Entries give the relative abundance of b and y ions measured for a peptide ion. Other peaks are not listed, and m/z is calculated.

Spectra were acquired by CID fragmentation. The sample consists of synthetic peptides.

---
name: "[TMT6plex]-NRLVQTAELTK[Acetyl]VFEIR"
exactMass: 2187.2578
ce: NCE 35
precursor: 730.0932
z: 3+
mz: [282.661,288.203,307.203,344.213,417.246,420.766,467.771,471.290,500.314,506.809,524.313,564.314,571.330,588.835,613.398,627.872,663.382,674.877,678.396,712.467,763.449,788.441,812.983,833.488,840.525,886.517,934.536,941.573,951.038,1007.580,1012.610,1047.620,1141.653,1176.662,1247.699,1254.737,1348.747,1355.784,1525.890]
i: [0.020,0.230,0.010,0.030,0.030,0.030,0.100,0.090,0.040,0.100,0.040,0.170,1.000,0.010,0.070,0.140,0.250,0.050,0.130,0.360,0.310,0.020,0.680,0.170,0.070,0.590,0.330,0.040,0.560,0.210,0.040,0.170,0.020,0.070,0.020,0.070,0.040,0.030,0.030]
annotation: ["y4++","y2","b3++","b1","y3","b5++","y7++","b6++","b2","b7++","y8++","y4","b8++","y9++","b3","b9++","y5","y11++","b10++","b4","b11++","y13++","b12++","y6","b5","b13++","y7","b6","b14++","b15++","b7","y8","b8","y9","y10","b9","y11","b10","b11"]

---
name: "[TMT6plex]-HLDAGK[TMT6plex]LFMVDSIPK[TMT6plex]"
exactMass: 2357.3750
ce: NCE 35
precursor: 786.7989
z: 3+
mz: [298.174,367.229,376.276,444.274,473.328,480.313,540.832,583.328,586.413,595.340,597.374,639.870,666.377,670.908,673.445,723.399,736.428,818.499,843.476,847.010,882.528,886.992,887.540,940.042,943.534,992.061,996.584,1018.580,1080.657,1165.649,1278.733,1886.061]
i: [0.020,0.090,0.320,0.040,1.000,0.090,0.120,0.060,0.120,0.520,0.100,0.060,0.060,0.450,0.460,0.080,0.440,0.020,0.480,0.060,0.550,0.190,0.340,0.110,0.490,0.050,0.240,0.100,0.010,0.060,0.030,0.010]
annotation: ["b3++","b1","y1","y6++","y2","b2","b6++","y8++","y3","b3","b7++","y9++","b4","b8++","y4","b5","b9++","y10++","b11++","y11++","y12++","b12++","y6","y13++","b13++","b14++","y14++","y7","b6","y8","y9","b13"]

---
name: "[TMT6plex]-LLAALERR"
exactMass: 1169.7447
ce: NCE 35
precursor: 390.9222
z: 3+
mz: [166.114,175.119,230.635,287.177,322.696,331.220,343.254,358.214,414.756,456.338,460.263,498.824,527.375,573.347,598.413,644.384,711.497,840.539]
i: [1.000,0.370,0.090,0.120,0.080,0.110,0.110,0.050,0.120,0.280,0.120,0.500,0.450,0.060,0.500,0.020,0.100,0.390]
annotation: ["y2++","y1","y3++","y4++","y5++","y2","b1","y6++","y7++","b2","y3","b7++","b3","y4","b4","y5","b5","b6"]

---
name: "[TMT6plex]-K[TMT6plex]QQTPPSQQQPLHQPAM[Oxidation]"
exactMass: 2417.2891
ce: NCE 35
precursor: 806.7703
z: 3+
mz: [237.090,334.143,422.276,462.202,472.800,521.326,569.853,587.428,599.261,613.369,677.398,689.333,715.487,737.859,741.427,788.383,843.545,853.983,910.525,916.441,944.593,979.055,1043.084,1127.129,1353.789,1377.658,1474.711,1609.906]
i: [0.012,0.134,0.037,0.037,0.159,0.012,0.024,0.037,0.061,0.037,0.122,0.073,0.024,0.171,0.195,0.037,0.049,0.049,0.390,0.037,0.256,0.524,1.000,0.037,0.012,0.012,0.037,0.024]
annotation: ["y2","y3","b3++","y4","b4++","b5++","b6++","b1","y5","b7++","b8++","y12++","b2","y13++","b9++","y14++","b3","b11++","b12++","y16++","b4","b13++","b14++","b16++","b8","y12","y13","b10"]

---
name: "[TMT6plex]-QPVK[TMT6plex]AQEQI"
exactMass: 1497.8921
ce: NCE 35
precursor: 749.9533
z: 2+
mz: [358.229,455.282,456.308,491.826,554.350,555.855,571.343,620.377,684.406,911.608,945.557,982.645,1044.625,1110.703,1141.678,1239.746]
i: [0.500,0.030,0.110,0.100,0.120,0.230,0.060,0.550,1.000,0.060,0.130,0.070,0.020,0.040,0.990,0.030]
annotation: ["b1","b2","b4++","b5++","b3","b6++","y8++","b7++","b8++","b4","y6","b5","y7","b6","y8","b7"]

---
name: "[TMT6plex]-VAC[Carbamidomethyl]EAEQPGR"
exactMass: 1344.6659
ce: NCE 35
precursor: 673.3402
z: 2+
mz: [232.140,329.239,400.276,457.252,473.706,560.306,586.294,657.331,689.349,760.386,786.374,889.429,946.405,1017.487,1171.562]
i: [0.010,0.360,0.130,0.370,0.030,0.100,0.050,0.310,0.280,0.150,0.070,0.620,0.180,1.000,0.080]
annotation: ["y2","b1","b2","y4","y8++","b3","y5","y6","b4","b5","y7","b6","y8","b7","b9"]